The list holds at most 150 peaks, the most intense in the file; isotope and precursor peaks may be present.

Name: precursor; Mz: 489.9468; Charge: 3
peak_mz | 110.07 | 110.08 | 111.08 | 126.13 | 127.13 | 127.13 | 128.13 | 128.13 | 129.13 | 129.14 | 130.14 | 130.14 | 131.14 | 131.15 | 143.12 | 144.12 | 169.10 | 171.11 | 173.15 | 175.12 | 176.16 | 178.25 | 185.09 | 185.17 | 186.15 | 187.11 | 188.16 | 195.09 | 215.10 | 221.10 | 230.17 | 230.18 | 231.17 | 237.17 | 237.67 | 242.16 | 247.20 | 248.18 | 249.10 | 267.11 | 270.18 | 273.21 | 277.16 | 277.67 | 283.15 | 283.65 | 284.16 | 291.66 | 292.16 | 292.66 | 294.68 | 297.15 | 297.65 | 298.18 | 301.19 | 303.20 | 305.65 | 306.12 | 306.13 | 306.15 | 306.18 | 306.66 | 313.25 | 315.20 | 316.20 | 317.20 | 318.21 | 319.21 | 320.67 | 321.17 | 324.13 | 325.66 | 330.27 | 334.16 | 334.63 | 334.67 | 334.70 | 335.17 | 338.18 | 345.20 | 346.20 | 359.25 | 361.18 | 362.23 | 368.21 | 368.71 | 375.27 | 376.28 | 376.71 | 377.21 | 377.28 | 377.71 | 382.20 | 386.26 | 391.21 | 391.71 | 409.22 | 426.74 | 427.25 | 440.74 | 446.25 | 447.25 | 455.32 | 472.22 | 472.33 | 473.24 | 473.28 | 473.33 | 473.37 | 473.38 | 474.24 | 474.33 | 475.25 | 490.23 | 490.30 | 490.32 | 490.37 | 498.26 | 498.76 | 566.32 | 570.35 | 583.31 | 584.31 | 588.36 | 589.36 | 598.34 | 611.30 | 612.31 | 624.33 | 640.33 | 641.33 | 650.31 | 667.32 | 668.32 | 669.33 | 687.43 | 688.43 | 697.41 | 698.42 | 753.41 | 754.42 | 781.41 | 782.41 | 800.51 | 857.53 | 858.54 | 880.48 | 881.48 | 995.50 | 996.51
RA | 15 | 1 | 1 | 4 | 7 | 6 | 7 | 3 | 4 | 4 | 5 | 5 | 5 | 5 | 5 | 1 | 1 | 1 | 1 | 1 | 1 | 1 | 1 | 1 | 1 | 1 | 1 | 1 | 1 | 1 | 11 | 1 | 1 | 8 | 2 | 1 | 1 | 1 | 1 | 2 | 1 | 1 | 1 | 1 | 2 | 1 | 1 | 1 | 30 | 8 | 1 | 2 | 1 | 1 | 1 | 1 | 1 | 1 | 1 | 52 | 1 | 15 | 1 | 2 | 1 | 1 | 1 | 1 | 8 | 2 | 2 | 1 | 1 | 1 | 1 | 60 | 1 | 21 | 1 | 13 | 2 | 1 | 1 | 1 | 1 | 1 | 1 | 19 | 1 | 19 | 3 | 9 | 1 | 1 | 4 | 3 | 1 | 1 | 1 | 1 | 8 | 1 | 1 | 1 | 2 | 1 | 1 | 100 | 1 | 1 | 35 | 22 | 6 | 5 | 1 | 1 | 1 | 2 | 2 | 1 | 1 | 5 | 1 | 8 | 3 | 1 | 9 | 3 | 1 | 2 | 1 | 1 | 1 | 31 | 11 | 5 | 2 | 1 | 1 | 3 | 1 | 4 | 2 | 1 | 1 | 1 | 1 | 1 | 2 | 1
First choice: (tmt)-DEHGIVDPK(tmt) (very strong, 99%)
Molecular formula: C59[13C]8H108N14[15N]2O20
Theoretical neutral mass: 1466.8135 Da
Error: +3.5 ppm
Protein's organism: Desulfitobacterium hafniense
Precursor neutral mass: 1466.819 Da
Order not shown by the fragments: none
Fragment matches: 110.07 (imm(H)), 111.08 (imm(H) iso1), 126.13 (tag reporter), 127.13 (tag reporter), 127.13 (tag reporter), 128.13 (tag reporter), 128.13 (tag reporter), 129.13 (tag reporter), 129.14 (tag reporter), 130.14 (tag reporter), 130.14 (tag reporter), 131.14 (tag reporter), 131.15 (tag reporter), 143.12 (int. GI-CO), 144.12 (int. GI-CO iso1), 171.11 (int. GI), 187.11 (int. VD-CO), 195.09 (int. HG), 215.10 (int. VD), 230.17 (tag ion), 231.17 (tag ion iso1), 237.17 (y2 2+), 237.67 (y2 2+ iso1), 249.10 (int. EH-H2O), 267.11 (int. EH), 270.18 (int. GIV), 294.68 (y3 2+), 297.15 (b3-H2O 2+), 297.65 (b3-H2O 2+ iso1), 306.12 (int. EHG-H2O), 306.15 (b3 2+), 306.66 (b3 2+ iso1), 324.13 (int. EHG), 325.66 (b4-H2O 2+), 334.67 (b4 2+), 335.17 (b4 2+ iso1), 345.20 (b1), 346.20 (b1 iso1), 359.25 (y1-NH3), 376.28 (y1), 377.28 (y1 iso1), 382.20 (b5-H2O 2+), 391.21 (b5 2+), 391.71 (b5 2+ iso1), 440.74 (b6 2+), 446.25 (a2), 447.25 (a2 iso1), 455.32 (y2-H2O), 473.33 (y2), 474.24 (b2), 475.25 (b2 iso1), 498.26 (b7 2+), 498.76 (b7 2+ iso1), 570.35 (y3-H2O), 583.31 (a3), 584.31 (a3 iso1), 588.36 (y3), 589.36 (y3 iso1), 611.30 (b3), 612.31 (b3 iso1), 640.33 (a4), 641.33 (a4 iso1), 650.31 (b4-H2O), 668.32 (b4), 669.33 (b4 iso1), 687.43 (y4), 688.43 (y4 iso1), 753.41 (a5), 754.42 (a5 iso1), 781.41 (b5), 782.41 (b5 iso1), 800.51 (y5), 857.53 (y6), 858.54 (y6 iso1), 880.48 (b6), 881.48 (b6 iso1), 995.50 (b7), 996.51 (b7 iso1)

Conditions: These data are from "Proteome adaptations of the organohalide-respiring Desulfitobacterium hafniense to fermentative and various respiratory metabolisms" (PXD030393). The sample derives from Desulfitobacterium hafniense DCB-2. Experimental condition: strain: DCB-2; material: cells; extract: OFF-Gel peptide fraction; fraction: 02. Digested with trypsin. MS instrument: Orbitrap Fusion Lumos | fragmentation: HCD.